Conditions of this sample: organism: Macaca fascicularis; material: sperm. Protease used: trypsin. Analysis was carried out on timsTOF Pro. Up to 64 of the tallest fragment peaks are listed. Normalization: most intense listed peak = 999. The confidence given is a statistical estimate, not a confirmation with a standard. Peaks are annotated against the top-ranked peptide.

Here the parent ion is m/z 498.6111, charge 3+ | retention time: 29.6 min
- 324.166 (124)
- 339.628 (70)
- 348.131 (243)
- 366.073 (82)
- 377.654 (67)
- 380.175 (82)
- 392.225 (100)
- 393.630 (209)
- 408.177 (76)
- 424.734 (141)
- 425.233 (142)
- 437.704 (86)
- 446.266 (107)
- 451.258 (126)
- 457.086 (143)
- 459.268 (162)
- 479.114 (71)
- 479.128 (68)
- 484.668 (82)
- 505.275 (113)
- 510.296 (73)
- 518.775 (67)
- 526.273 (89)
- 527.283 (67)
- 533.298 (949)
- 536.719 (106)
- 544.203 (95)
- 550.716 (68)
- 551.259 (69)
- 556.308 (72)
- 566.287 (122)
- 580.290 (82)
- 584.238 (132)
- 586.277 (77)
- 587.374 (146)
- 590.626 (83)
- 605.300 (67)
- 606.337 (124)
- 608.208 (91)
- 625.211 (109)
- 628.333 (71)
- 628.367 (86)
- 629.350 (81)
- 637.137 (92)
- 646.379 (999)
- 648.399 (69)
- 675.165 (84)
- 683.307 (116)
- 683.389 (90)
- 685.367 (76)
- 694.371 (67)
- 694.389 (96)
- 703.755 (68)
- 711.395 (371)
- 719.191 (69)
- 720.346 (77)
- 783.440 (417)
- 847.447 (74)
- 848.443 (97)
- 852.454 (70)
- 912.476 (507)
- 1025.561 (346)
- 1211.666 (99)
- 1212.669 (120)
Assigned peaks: y4 (446.266) | y5 (533.298) | y6 (646.379) | y7 (783.440) | y7^2 (392.225) | y8 (912.476) | y9 (1025.561) | y11 (1211.666) | y11^2 (606.337) | b7 (711.395) | b8 (848.443) | b8^2 (424.734) | y6-H2O (628.367) | y6-NH3 (629.350) | b5-H2O (451.258) | b7-NH3 (694.371) | b8^2+i (425.233) | y11+i (1212.669)
Top hit: KGPSVLEHLSSLAR (0.99)
Modifications: none; Elemental formula: C65H112N20O20; Explained intensity: 53%; Bond coverage: 7 of 13; Neutral mass: 1492.811 Da; Order not fixed by the main ion series: K1-P3, S4-V5, S11-R14